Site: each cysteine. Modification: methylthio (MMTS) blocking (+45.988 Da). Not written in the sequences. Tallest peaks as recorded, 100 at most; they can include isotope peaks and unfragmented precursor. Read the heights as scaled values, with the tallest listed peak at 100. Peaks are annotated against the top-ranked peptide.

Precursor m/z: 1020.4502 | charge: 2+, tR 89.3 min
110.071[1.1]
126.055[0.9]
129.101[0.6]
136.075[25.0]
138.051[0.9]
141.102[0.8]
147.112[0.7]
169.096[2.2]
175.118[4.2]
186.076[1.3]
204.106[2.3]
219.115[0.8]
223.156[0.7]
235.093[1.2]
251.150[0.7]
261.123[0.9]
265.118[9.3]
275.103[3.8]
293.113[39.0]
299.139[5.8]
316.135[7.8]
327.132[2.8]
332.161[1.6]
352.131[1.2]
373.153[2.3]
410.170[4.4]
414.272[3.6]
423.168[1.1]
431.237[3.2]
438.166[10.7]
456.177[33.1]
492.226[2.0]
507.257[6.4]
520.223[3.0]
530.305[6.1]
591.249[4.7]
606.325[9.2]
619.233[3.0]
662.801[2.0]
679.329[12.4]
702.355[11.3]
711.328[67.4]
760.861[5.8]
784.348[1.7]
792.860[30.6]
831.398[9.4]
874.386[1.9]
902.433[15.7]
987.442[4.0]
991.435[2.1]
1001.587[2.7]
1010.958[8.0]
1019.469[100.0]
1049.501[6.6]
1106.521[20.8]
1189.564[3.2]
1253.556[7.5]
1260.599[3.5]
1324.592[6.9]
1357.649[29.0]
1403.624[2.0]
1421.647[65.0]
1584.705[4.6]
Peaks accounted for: 175.118 y1 +R, 431.237 y4 +NAA, 530.305 y5 +V, 702.355 y7 +GD, 831.398 y8 +E, 902.433 y9 +A, 1049.501 y10 +F, 1106.521 y11 +G, 1253.556 y12 +M[Oxidation], 1324.592 y13 +A, 662.801 y13++, 1421.647 y14 +P, 711.328 y14++, 1584.705 y15 +Y, 792.860 y15++, 874.386 y16++ +Y, 293.113 b2 +EY, 456.177 b3 +Y, 619.233 b4 +Y, 1189.564 y12-CH4SO, 1260.599 y13-CH4SO, 1357.649 y14-CH4SO, 1403.624 y14-H2O, 679.329 y14-CH4SO++, 760.861 y15-CH4SO++, 784.348 y15-NH3++, 275.103 b2-H2O, 438.166 b3-H2O, 265.118 a2, 141.102 int(PA-CO), 169.096 int(PA), 261.123 int(YP), 299.139 int(YY-CO), 316.135 int(PAM[Oxidation]), 327.132 int(YY), 332.161 int(YPA), 352.131 int(M[Oxidation]GF), 373.153 int(PAM[Oxidation]G), 423.168 int(AM[Oxidation]GF), 520.223 int(PAM[Oxidation]GF), 136.075 imm. Y
Peptide call: EYYYPAM[Oxidation]GFAEGDVNAAR
How sure: 90%
Also possible: none found
Mods: oxidation on M7; Molecular formula: C91H126N22O30S; Precursor error: +6.2 ppm; Bond coverage: 13 of 17; Species: Heligmosomoides polygyrus; Order not fixed by the main ion series: E1-Y2, G12-D13, N15-A17

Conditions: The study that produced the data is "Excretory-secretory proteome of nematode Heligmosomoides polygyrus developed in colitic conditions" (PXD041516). Origin (species): Heligmosomoides polygyrus bakeri. Digested with trypsin. Acquired on LTQ Orbitrap Elite.